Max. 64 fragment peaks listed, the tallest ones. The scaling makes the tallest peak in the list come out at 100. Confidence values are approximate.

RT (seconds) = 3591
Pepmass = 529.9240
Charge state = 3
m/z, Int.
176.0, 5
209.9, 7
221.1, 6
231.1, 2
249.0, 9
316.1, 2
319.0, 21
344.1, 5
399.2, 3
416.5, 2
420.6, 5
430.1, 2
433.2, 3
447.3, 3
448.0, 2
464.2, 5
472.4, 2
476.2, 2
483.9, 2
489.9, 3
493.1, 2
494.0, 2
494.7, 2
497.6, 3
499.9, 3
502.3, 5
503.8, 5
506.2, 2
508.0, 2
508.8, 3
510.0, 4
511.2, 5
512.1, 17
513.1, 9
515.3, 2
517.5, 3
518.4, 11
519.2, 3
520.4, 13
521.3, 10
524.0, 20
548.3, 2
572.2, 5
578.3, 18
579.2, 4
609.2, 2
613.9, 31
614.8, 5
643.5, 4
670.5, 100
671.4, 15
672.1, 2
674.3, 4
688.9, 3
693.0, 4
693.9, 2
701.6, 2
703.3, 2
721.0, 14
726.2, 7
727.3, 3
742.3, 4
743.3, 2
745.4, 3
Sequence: FTLADLSHMPNADR
Conf.: confident, 99%
Modifications: none | Molecular formula: C68H106N20O22S | Cleavages seen: 6 of 13 | Neutral mass: 1586.750 Da | Stretches of unproven order: D5-L6, S7-M9, P10-R14
Labelled peaks: 670.5 [y12++] | 613.9 [y11++] | 524.0 [prec-H2O+++] | 578.3 [y10++] | 721.0 [y13++] | 249.0 [b2] | 464.2 [y8++] | 572.2 [y5] | 508.8 [b9++] | 433.2 [b4]

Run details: The digest was prepared with trypsin. The fragments were produced by CID. Expect fragment mass errors of up to 0.5 m/z.